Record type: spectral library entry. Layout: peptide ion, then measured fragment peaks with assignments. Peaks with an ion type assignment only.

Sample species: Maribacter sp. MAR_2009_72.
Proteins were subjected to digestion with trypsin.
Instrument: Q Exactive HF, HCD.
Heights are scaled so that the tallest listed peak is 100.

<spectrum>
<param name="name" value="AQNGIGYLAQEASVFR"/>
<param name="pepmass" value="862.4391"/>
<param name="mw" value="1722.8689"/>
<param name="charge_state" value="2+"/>
<MZ>1240.63 136.08 907.46 120.08 1020.55 175.12 200.10 1183.60 836.42 579.32 1410.73 1524.75 890.44 285.15 371.17 322.19</MZ>
<rel>100 96 34 30 30 29 19 15 14 13 13 13 10 10 10 9</rel>
<ion>"y11" "immonium Y" "y8" "immonium F" "y9" "y1" "b2" "y10" "y7" "y5" "y13" "y14" "y8-NH3" "internal NGI" "b4" "y2"</ion>
</spectrum>
ID confidence: firm

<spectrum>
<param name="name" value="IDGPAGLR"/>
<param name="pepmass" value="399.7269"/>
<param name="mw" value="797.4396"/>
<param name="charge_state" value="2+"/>
<MZ>86.10 570.33 201.12 229.12 685.36 70.07 416.26 175.12 345.22 513.31 257.16 155.08 667.35 127.09 226.12 158.09 286.14 88.04</MZ>
<rel>100 24 10 9 7 6 6 5 5 5 4 2 2 2 2 2 1 1</rel>
<ion>"immonium L/I" "y6" "a2" "b2" "y7" "immonium P" "y4" "y1" "y3" "y5" "y5^2" "internal GP" "y7-H2O" "internal GP-CO" "internal GPA" "y1-NH3" "b3" "immonium D"</ion>
</spectrum>
ID confidence: firm

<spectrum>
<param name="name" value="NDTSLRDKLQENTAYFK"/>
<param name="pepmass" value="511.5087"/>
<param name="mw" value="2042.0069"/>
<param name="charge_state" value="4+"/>
<MZ>147.11 457.24 294.18 528.28 605.32 629.33 571.64 872.42 670.32 643.66 743.36 276.17 1000.48 230.08</MZ>
<rel>100 93 77 43 41 26 21 20 20 19 19 14 13 13</rel>
<ion>"y1" "y3" "y2" "y4" "y15^3" "y5" "y14^3" "y7" "b6-NH3" "y16^3" "y6" "y2-H2O" "y8" "b2"</ion>
</spectrum>
ID confidence: firm

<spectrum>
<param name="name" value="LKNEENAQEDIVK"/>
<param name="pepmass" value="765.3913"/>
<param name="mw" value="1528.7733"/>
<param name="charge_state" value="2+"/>
<MZ>129.10 1288.59 242.19 246.18 1171.51 356.23 708.84 130.09 1045.50 586.27</MZ>
<rel>100 43 21 18 17 15 15 14 14 12</rel>
<ion>"y1-H2O" "y11" "b2" "y2" "b10" "b3" "y12^2" "y1-NH3" "y9" "b10^2"</ion>
</spectrum>
ID confidence: firm

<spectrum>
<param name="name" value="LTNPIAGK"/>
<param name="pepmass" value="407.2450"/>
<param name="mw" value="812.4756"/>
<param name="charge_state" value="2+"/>
<MZ>86.10 129.10 187.14 485.31 147.11 84.08 275.17 70.07 215.14 87.06 183.15 130.09 599.35 204.13 197.13 325.18 216.10 243.16 282.18 74.06 211.14 311.17 700.40</MZ>
<rel>100 24 20 19 17 14 13 12 11 9 8 8 5 5 5 4 4 4 3 3 3 3 3</rel>
<ion>"immonium L/I" "y1-H2O" "a2" "y5" "y1" "immonium K-NH3" "y3" "immonium P" "b2" "immonium N" "internal PI-CO" "y1-NH3" "y6" "y2" "b2-H2O" "internal NPI" "internal TN" "y5^2" "internal PIA" "immonium T" "internal PI" "b3-H2O" "y7"</ion>
</spectrum>
ID confidence: firm